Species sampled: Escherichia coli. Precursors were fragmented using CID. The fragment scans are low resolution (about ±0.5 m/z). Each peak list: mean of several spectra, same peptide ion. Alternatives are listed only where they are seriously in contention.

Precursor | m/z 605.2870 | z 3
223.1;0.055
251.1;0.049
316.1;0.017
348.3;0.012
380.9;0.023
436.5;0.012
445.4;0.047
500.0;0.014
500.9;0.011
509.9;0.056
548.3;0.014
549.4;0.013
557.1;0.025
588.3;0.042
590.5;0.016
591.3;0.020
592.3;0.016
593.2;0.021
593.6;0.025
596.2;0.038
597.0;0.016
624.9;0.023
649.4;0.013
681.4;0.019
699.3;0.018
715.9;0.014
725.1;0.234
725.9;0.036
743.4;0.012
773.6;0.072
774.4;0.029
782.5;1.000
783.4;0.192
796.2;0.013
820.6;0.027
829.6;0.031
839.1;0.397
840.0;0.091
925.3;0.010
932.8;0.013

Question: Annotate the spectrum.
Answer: 223.1 -> a2+, 251.1 -> b2+, 380.9 -> y5++, 445.4 -> y6++, 509.9 -> y7++, 624.9 -> y9++, 725.1 -> y11++, 782.5 -> y12++, 820.6 -> b13++, 839.1 -> y13++

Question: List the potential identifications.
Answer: HIDSLTEEEENWRR
Match confidence: 99%